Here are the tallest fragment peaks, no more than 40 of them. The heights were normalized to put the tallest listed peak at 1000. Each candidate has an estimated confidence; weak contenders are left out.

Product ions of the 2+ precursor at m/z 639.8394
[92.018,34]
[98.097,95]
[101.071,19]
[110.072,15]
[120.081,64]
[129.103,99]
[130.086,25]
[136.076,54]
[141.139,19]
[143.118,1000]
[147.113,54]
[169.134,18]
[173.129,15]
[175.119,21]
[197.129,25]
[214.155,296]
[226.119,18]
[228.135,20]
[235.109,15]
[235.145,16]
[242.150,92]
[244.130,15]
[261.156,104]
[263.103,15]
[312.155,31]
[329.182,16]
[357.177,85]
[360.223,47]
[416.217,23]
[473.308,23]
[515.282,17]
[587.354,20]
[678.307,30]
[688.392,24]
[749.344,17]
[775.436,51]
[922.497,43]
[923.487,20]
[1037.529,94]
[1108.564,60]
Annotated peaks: 147.113 [y1 +K], 261.156 [y2 +N], 360.223 [y3 +V], 473.308 [y4 +L], 587.354 [y5 +N], 688.392 [y6 +T], 775.436 [y7 +S], 922.497 [y8 +F], 1037.529 [y9 +D], 1108.564 [y10 +A], 242.150 [b2 +(+57.02)-IA], 357.177 [b3 +D], 129.103 [y1-H2O], 130.086 [y1-NH3], 244.130 [y2-NH3], 143.118 [a1], 214.155 [a2], 329.182 [a3], 228.135 [internal NL], 235.109 [internal FS], 263.103 [internal DF], 416.217 [internal STNL], 120.081 [imm(F)]
Potential peptides:
  (+57.02)-IADFSTNLVNK | good
Mods: carbamidomethylation on the N-terminus; Calculated mass: 1277.6616 Da; Mass error: +2.1 ppm; Share of listed intensity explained: 83%; Backbone bonds with an ion: 10 of 10; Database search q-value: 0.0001; Measured neutral mass: 1277.664 Da; Residues whose order the peaks leave open: none

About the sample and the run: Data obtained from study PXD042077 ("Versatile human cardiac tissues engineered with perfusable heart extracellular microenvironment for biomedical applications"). Sample organism: Sus scrofa domesticus. Sample conditions: material: decellularized heart extracellular matrix hydrogel. Proteins were subjected to digestion with trypsin. How were the spectra acquired? On Q Exactive HF, using HCD.